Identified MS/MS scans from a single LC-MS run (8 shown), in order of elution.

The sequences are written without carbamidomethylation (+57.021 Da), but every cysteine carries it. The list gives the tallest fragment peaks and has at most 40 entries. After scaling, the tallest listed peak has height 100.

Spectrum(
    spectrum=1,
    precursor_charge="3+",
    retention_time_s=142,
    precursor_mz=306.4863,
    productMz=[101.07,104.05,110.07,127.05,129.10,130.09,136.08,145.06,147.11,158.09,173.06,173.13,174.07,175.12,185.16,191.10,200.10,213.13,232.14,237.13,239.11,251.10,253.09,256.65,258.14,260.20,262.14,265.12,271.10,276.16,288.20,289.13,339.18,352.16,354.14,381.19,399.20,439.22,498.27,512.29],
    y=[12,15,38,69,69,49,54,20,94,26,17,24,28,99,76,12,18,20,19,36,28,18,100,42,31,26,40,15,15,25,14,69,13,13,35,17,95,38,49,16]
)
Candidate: ERAEAEGR (90%)
Precursor error: +0.9 ppm | Explained intensity: 11% | Bonds covered: 2 of 7 | Protein's organism: Homo sapiens
Peak assignments:
175.12 → y1
232.14 → y2
158.09 → y1-NH3
339.18 → b3-H2O

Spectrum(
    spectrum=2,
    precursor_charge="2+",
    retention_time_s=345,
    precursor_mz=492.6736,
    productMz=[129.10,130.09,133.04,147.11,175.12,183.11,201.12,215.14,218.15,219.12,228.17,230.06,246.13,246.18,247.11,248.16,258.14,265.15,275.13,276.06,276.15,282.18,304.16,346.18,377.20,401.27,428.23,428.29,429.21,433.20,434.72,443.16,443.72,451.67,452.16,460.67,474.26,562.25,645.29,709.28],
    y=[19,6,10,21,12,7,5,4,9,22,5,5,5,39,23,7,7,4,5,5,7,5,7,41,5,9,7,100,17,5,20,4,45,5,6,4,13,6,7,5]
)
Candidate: CDM(ox)EEER (90%)
Precursor error: +0.2 ppm | Explained intensity: 11% | Bonds covered: 5 of 6
Peak assignments:
175.12 → y1
304.16 → y2
433.20 → y3
562.25 → y4
709.28 → y5
276.06 → b2
645.29 → y5-CH4SO
133.04 → a1
460.67 → prec-CH4SO(2+)

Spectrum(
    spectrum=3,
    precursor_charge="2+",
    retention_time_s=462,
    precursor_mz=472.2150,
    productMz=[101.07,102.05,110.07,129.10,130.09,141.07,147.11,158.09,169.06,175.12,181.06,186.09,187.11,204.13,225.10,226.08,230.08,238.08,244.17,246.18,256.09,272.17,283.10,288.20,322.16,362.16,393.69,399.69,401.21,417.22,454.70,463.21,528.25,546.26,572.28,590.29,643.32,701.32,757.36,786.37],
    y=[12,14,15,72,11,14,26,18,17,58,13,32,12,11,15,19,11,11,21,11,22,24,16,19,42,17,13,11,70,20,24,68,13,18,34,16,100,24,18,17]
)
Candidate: QNEGNPER (98%)
Precursor error: -0.1 ppm | Explained intensity: 33% | Bonds covered: 4 of 7 | Protein's organism: Homo sapiens
Peak assignments:
175.12 → y1
401.21 → y3
572.28 → y5
701.32 → y6
158.09 → y1-NH3
225.10 → b2-H2O
226.08 → b2-NH3
101.07 → a1
463.21 → prec-H2O(2+)
102.05 → E immonium
Probably mixed in: ANNPEQNR (2+, m/z 471.72): b2 186.09, y3 417.22, y4 546.26, y5 643.32, y6 757.36

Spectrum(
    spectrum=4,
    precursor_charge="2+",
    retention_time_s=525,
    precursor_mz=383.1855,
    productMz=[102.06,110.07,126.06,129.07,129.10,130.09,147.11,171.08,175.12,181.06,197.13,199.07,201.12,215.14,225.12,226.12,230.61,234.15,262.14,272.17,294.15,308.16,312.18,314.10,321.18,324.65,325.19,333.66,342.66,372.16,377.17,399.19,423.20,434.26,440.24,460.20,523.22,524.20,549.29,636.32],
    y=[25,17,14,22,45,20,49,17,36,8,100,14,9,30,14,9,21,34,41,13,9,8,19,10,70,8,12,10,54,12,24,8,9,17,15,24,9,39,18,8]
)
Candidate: ESDLSSK (99%)
Precursor error: +1.6 ppm | Explained intensity: 34% | Bonds covered: 6 of 6 | Protein's organism: Homo sapiens
Peak assignments:
147.11 → y1
234.15 → y2
321.18 → y3
434.26 → y4
549.29 → y5
636.32 → y6
129.10 → y1-H2O
130.09 → y1-NH3
199.07 → b2-H2O
314.10 → b3-H2O
102.06 → a1

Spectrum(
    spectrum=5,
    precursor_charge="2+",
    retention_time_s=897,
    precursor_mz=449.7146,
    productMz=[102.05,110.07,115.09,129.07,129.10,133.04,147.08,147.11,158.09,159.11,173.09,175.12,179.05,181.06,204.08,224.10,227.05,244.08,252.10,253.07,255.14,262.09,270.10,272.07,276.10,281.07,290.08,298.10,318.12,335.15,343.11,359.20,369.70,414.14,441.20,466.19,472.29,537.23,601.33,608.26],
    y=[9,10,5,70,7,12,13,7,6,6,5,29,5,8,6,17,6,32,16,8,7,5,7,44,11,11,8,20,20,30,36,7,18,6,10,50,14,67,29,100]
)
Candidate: CHELSPR (99%)
Precursor error: +2.2 ppm | Explained intensity: 23% | Bonds covered: 5 of 6 | Protein's organism: Homo sapiens
Peak assignments:
175.12 → y1
359.20 → y3
472.29 → y4
601.33 → y5
369.70 → y6(2+)
298.10 → b2
158.09 → y1-NH3
255.14 → y2-NH3
133.04 → a1
270.10 → a2
441.20 → prec-NH3(2+)
102.05 → E immonium
110.07 → H immonium

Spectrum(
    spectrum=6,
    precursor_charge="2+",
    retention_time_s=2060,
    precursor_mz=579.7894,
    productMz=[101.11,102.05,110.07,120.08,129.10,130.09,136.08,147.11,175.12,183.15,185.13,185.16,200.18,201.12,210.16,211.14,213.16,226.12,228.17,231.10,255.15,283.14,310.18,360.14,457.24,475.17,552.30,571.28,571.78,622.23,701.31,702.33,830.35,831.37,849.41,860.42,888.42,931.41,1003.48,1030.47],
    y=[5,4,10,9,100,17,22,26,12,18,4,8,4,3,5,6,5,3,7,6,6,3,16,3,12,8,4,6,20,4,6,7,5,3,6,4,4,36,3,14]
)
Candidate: KVTEEDFYK (99%)
Precursor error: +3.3 ppm | Explained intensity: 74% | Bonds covered: 7 of 8 | Protein's organism: Homo sapiens
Peak assignments:
147.11 → y1
310.18 → y2
457.24 → y3
701.31 → y5
830.35 → y6
931.41 → y7
1030.47 → y8
228.17 → b2
702.33 → b6
129.10 → y1-H2O
130.09 → y1-NH3
210.16 → b2-H2O
211.14 → b2-NH3
101.11 → a1
200.18 → a2
571.28 → prec-NH3(2+)
201.12 → internal-VT
231.10 → internal-TE
360.14 → internal-TEE
475.17 → internal-TEED
102.05 → E immonium
120.08 → F immonium
136.08 → Y immonium

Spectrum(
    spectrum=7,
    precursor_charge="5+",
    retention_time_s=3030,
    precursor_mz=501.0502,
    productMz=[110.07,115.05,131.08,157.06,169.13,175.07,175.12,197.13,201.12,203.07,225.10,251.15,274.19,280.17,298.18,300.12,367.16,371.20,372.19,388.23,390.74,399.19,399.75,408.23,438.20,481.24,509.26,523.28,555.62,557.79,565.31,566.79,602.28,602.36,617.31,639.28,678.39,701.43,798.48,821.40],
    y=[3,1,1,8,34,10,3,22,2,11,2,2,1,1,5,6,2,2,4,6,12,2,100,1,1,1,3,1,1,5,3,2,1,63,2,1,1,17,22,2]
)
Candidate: HSPTSEPTPPGDALPPVSSPHTHR (90%)
Precursor error: +2.0 ppm | Explained intensity: 7% | Bonds covered: 9 of 23 | Protein's organism: Homo sapiens
Peak assignments:
175.12 → y1
821.40 → y7
509.26 → y9(2+)
557.79 → y10(2+)
372.19 → y10(3+)
523.28 → y15(3+)
555.62 → y16(3+)
225.10 → b2
639.28 → b6
602.28 → b12(2+)
110.07 → H immonium
Probably mixed in: SDPVTLNVR (2+, m/z 500.78): b2 203.07, y2 274.19, b3 300.12, y3 388.23, b4 399.19, y5 602.36, y6 701.43, y7 798.48

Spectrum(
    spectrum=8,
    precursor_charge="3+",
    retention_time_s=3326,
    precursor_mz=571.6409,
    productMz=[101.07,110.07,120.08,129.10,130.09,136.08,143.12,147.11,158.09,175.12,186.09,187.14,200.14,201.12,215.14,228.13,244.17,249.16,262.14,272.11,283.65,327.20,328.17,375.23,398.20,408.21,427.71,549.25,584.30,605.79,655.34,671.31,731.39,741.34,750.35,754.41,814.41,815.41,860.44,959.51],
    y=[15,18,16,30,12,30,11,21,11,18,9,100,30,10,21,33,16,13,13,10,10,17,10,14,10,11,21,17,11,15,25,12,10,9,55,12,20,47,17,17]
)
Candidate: KEPTQAVVEEQVLDK (99%)
Precursor error: +1.0 ppm | Explained intensity: 29% | Bonds covered: 8 of 14 | Protein's organism: Homo sapiens
Peak assignments:
147.11 → y1
262.14 → y2
375.23 → y3
731.39 → y6
860.44 → y7
959.51 → y8
584.30 → b5
655.34 → b6
754.41 → b7
129.10 → y1-H2O
130.09 → y1-NH3
283.65 → b5-H2O(2+)
327.20 → a3
398.20 → internal-PTQA
101.07 → Q immonium

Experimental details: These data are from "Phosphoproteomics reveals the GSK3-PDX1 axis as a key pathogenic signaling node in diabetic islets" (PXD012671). The study's record names Homo sapiens and Mus musculus. Conditions of this sample: material: pancreatic islets. Digest: trypsin. How were the spectra acquired? On Q Exactive, using HCD.